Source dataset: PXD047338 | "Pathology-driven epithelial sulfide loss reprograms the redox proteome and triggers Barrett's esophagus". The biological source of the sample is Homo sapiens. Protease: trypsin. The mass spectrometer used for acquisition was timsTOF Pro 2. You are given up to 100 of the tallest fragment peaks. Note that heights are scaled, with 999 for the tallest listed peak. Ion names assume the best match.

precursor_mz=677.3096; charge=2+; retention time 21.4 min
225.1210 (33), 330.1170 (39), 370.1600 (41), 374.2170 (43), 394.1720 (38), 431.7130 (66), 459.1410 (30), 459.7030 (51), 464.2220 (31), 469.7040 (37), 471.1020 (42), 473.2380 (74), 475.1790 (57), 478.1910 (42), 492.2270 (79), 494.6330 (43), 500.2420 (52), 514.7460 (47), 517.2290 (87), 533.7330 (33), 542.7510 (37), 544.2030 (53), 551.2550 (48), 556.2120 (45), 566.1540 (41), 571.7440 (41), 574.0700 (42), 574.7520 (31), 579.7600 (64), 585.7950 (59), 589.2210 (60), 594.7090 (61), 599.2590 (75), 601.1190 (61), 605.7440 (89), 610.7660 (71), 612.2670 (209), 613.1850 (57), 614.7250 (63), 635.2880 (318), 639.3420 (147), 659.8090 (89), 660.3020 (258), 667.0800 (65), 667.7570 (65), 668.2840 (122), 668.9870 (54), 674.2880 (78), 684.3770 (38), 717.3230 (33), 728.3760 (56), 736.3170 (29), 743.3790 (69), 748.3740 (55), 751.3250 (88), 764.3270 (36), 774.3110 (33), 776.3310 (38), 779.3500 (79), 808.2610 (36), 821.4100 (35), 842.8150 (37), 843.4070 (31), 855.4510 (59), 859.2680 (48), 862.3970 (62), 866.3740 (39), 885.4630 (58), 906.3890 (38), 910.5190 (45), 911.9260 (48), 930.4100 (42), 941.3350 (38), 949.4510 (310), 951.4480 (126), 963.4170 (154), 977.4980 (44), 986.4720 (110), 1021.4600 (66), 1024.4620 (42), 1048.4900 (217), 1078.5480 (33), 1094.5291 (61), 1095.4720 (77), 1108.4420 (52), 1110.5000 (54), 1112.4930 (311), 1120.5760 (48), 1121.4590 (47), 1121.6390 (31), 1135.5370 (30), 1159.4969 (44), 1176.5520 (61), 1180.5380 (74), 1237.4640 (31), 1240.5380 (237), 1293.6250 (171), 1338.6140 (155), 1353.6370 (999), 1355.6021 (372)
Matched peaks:
374.2170,y3
635.2880,y5
748.3740,y6
431.7130,y7++
949.4510,y8
1112.4930,y9
1240.5380,y10
866.3740,b7
684.3770,y6-CH4SO
1048.4900,y9-CH4SO
612.2670,y10-NH3++
225.1210,b2-NH3
475.1790,b4-NH3
589.2210,b5-NH3
Leading candidate: IQM[Dioxidation]SNLM[Oxidation]NQAR
Reliability: probable, 90%
Also possible: nothing close
Modifications: dioxidation on M3 and oxidation on M7
Elemental formula: C52H92N18O20S2
Monoisotopic mass: 1352.6177 Da
Intensity explained: 23%
Protein match: V-type proton ATPase subunit E 1 (ATP6V1E1, P36543)
Species: Homo sapiens
Measured neutral mass: 1352.605 Da